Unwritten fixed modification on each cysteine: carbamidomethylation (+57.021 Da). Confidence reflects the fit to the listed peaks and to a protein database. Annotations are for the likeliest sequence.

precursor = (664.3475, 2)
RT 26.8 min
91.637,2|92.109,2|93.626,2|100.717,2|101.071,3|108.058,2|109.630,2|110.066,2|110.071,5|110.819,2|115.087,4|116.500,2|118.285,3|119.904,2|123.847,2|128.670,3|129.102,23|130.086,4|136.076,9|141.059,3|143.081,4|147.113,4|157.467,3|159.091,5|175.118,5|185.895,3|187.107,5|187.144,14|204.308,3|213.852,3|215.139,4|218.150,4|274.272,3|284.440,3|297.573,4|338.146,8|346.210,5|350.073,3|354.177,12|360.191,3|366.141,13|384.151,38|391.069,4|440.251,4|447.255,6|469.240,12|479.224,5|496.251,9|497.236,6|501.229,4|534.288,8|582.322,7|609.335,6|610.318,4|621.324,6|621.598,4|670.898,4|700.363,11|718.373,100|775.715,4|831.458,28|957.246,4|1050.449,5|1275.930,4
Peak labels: a2 = 115.087, y1-H2O = 129.102, y1-NH3 = 130.086, b2 = 143.081, y1 = 147.113, y2 = 218.150, y4 = 346.210, b5-H2O = 366.141, b5 = 384.151, y5 = 447.255, a6 = 469.240, b6-H2O = 479.224, b6 = 497.236, internal PSSTGA = 501.229, y6 = 534.288, a7 = 582.322, b7 = 610.318, y7 = 621.324, y8-H2O = 700.363, y8 = 718.373, y9 = 831.458
Top candidate: AASGN[-17.0265]IIPSSTGAAK, probability 70%
Precursor neutral mass: 1326.680 Da

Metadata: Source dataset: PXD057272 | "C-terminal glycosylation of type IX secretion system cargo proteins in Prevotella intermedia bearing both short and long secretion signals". Taxon: Prevotella intermedia ATCC 25611 = DSM 20706. Conditions of this sample: strain: ATCC 25611; medium: brain-heart infusion and tryptic soy broth with hemin, vitamin K and cysteine; time: 24 h growth. Protein digestion was performed with trypsin. The instrument used was Orbitrap Fusion Lumos.